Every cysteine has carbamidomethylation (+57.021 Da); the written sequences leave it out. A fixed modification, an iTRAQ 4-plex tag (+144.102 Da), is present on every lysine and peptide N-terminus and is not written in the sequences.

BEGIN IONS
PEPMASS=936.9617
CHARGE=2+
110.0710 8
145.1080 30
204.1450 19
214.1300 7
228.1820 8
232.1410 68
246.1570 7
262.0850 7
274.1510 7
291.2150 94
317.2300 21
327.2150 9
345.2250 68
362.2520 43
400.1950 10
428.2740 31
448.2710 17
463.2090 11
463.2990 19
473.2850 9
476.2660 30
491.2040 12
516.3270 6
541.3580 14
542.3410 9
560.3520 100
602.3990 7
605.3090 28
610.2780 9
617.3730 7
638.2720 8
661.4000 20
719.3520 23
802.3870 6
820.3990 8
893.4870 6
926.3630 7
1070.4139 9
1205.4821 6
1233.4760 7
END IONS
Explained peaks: 110.07 immonium H, 145.11 cleaved tag, 246.16 a1+, 274.15 b1+, 291.22 y1+, 428.27 y2+, 463.21 a3+, 491.20 b3+, 541.36 y3+, 610.28 a4+, 638.27 b4+, 926.36 b6+, 1070.41 b8+, 1205.48 a9+, 1233.48 b9+
Candidate: EGCFCQSGYVLHK
Probability correct: 90%
Next best: none
Precursor mass error: +9.9 ppm
Share of listed intensity explained: 32%
Bond coverage: 9 of 12
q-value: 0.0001
Stretches of unproven order: G2-C3, C5-Q6, S7-G8

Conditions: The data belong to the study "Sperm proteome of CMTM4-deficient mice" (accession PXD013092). Source organism: Mus musculus. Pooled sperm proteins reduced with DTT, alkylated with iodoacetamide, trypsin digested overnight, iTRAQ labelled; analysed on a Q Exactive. Sample details: material: sperm; itraq mix: Cmtm4 knockout and wild type. Cleaved with trypsin. The instrument used was Q Exactive.